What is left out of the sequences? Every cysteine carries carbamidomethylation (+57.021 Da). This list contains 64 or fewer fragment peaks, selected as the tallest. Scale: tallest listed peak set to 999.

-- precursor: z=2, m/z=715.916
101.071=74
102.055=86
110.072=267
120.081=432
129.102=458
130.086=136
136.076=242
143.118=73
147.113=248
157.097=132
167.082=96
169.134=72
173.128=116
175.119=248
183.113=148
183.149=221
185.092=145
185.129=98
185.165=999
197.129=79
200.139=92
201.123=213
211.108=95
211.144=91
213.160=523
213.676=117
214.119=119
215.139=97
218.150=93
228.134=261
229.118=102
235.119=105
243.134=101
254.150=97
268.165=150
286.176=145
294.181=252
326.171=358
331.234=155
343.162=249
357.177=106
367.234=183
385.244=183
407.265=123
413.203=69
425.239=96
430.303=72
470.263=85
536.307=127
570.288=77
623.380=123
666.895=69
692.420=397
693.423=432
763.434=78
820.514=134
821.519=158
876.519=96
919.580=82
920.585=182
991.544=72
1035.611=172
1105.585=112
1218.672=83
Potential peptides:
- LVLNDLNLEIFK, near certain, 99%
Mods: none
Bond coverage: 9 of 11
Observed mass: 1429.817 Da
Fragment assignments: 102.055 immonium E; 120.081 immonium F; 129.102 y1-18; 130.086 y1-17; 147.113 y1; 185.165 a2; 213.160 b2; 294.181 y2; 343.162 internal-LND; 357.177 internal-NLE; 407.265 y3; 470.263 internal-LNLE; 536.307 y4; 763.434 y6; 876.519 y7; 991.544 y8; 1105.585 y9; 1218.672 y10

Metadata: Taxonomy: Staphylococcus aureus. The study asks how a phage-resistant clinical Staphylococcus aureus strain of sequence type 239 responds to infection with a Herelleviridae phage. Exponential cultures were either infected with phage vB_SauM-515A1 at MOI 10 or left uninfected for 30 min, in three biological replicates, and analysed by proteomics alongside transcriptomics. Sample details: strain: SA191REV (sequence type 239); material: cells; medium: LB. The enzyme used for digestion was trypsin. Measurements were performed with Q Exactive HF as the instrument.